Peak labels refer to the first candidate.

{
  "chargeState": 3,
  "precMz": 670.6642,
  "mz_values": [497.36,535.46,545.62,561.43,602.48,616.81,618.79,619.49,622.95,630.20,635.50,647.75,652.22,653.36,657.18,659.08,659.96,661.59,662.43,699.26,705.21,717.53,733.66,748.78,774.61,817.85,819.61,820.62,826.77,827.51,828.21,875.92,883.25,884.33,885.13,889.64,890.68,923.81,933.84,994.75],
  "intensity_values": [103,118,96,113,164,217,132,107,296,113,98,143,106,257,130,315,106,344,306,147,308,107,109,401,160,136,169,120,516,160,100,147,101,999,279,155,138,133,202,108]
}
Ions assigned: 545.62: y5, 602.48: y6 +G, 717.53: y7 +D, 774.61: y8 +G, 889.64: y9 +D, 699.26: y13++, 748.78: y14++ +V, 826.77: y16++ +GV, 884.33: y17++ +D, 933.84: y18++ +V, 561.43: b11++, 647.75: b13++ +DG, 705.21: b14++ +D, 883.25: b18++, 497.36: b10++ or b6-H2O, 733.66: b15++ or b8-H2O
Ranking:
1. GSVDGVVHLEQDGDGPTTVK	almost certain
Modified residues: none
Elemental formula: C84H136N24O33
Calculated mass: 2008.9702 Da
Bond coverage: 11 of 19
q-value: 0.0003
Organism: Selaginella moellendorffii
Measured neutral mass: 2008.971 Da
Stretches of unproven order: G1-S2, G5-V6, H8-Q11, P16-T18, V19-K20

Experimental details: The sample material stems from Selaginella moellendorffii. Conditions of this sample: run type: fraction series; material: green tissue; extract: native protein extract, size exclusion chromatography; fraction: SEC fraction 30. Cleaved with trypsin. Instrument | Orbitrap Fusion Lumos. Expect fragment mass errors of up to 0.5 m/z.